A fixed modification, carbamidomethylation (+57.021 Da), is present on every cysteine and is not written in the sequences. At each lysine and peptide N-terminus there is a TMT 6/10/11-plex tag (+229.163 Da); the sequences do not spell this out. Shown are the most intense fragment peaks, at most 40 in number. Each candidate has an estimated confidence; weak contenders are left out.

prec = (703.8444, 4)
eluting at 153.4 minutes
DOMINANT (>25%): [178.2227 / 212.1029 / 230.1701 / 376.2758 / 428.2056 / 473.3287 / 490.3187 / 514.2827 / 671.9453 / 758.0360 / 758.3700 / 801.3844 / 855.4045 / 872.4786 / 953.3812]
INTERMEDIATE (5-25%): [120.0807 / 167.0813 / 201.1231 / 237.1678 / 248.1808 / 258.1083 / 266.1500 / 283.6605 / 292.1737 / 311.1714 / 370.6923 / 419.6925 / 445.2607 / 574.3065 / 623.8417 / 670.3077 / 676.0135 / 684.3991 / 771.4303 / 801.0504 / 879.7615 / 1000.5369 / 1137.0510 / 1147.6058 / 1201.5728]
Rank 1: SQS(+79.97)PEDLSGVQEVFQTSGHNK (0.99)
Modified residues: phosphorylation on S3
Formula: C111[13C]8H189N30[15N]2O44P
Theoretical neutral mass: 2811.3482 Da
Bond coverage: 10 of 20
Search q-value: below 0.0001
Protein: Proliferation marker protein Ki-67 (Mki67, E9PVX6)
Ions assigned: 120.08 = imm(F), 230.17 = tag ion, 376.28 = y1, 445.26 = b2, 490.32 = y2, 514.28 = b3-H3PO4, 574.31 = y8²⁺, 623.84 = y9²⁺, 684.40 = y4, 771.43 = y5, 855.40 = b6-H3PO4, 872.48 = y6, 953.38 = b6, 1000.54 = y7, 1147.61 = y8

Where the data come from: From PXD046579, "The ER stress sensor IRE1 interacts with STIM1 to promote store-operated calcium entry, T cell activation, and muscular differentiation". Biological source: Mus musculus. Conditions of this sample: strain: mouse embryonic fibroblasts; material: cells; medium: 25 mM glucose medium; extract: Fe-NTA phosphopeptide enrichment; mixed genotypes: IRE1 knockout and IRE1 knockout with IRE1-HA re-expression. Peptides were generated by digestion with trypsin. MS2 spectra: HCD, acquired on Orbitrap Fusion Lumos.